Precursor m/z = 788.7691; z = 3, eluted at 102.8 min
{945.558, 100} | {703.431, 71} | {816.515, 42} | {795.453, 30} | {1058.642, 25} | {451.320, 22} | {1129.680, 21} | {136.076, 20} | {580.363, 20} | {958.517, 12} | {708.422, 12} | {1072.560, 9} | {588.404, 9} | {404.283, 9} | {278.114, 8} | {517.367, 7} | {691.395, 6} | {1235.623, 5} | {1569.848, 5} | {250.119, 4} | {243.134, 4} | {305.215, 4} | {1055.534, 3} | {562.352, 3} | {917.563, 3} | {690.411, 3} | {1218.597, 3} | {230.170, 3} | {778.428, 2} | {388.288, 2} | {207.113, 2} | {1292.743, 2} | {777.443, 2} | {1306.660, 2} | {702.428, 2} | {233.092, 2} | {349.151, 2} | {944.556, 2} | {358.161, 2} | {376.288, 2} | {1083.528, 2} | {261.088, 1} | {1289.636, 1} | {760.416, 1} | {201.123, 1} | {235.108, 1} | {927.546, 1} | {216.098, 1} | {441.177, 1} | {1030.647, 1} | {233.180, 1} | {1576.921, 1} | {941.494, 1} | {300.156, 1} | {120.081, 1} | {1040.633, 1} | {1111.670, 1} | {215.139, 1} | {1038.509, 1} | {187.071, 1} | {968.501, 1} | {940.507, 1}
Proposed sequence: (+304.21)-VLADIELAYNYSQEK(+304.21) (0.99)
Modifications: a TMTpro tag on the N-terminus and a TMTpro tag on K15
Formula: C95[13C]14H172N20[15N]4O33
Monoisotopic mass: 2363.2870 Da
Cleavages seen: 14 of 14
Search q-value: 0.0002
Protein: NACHT and WD repeat domain containing 2 (Nwd2, A0A0G2JZT1)
Location: 885-899
Taxon: Rattus norvegicus
Measured neutral mass: 2363.285 Da
Interpreted peaks: Y immonium 136.076; internal-AD 187.071; internal-AY-CO 207.113; internal-IE-CO 215.139; internal-SQ 216.098; internal-AY 235.108; internal-IE 243.134; internal-YN-CO 250.119; internal-YN 278.114; internal-LAD 300.156; tag ion 305.215; internal-AYN 349.151; internal-DIE 358.161; a1 376.288; b1 404.283; internal-YNY 441.177; y1 451.320; b2 517.367; y2-H2O 562.352; y2 580.363; b3 588.404; y3-H2O 690.411; y3-NH3 691.395; b4 703.431; y3 708.422; y4-H2O 777.443; y4-NH3 778.428; y4 795.453; b5 816.515; a6 917.563; b6-H2O 927.546; y5-H2O 940.507; y5-NH3 941.494; b6 945.558; y5 958.517; a7 1030.647; b7-H2O 1040.633; y6-NH3 1055.534; b7 1058.642; y6 1072.560; b8-H2O 1111.670; b8 1129.680; y7-NH3 1218.597; y7 1235.623; y8-NH3 1289.636; b9 1292.743; y8 1306.660; b11 1569.848

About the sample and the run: Source organism: Rattus norvegicus. The sample: material: hippocampus; time: young adult (8 weeks old at start); tmt mix: ethanol gavage and water gavage rats; fraction: 3. Proteins were cut into peptides with trypsin. Tandem mass spectra were obtained on Q Exactive HF.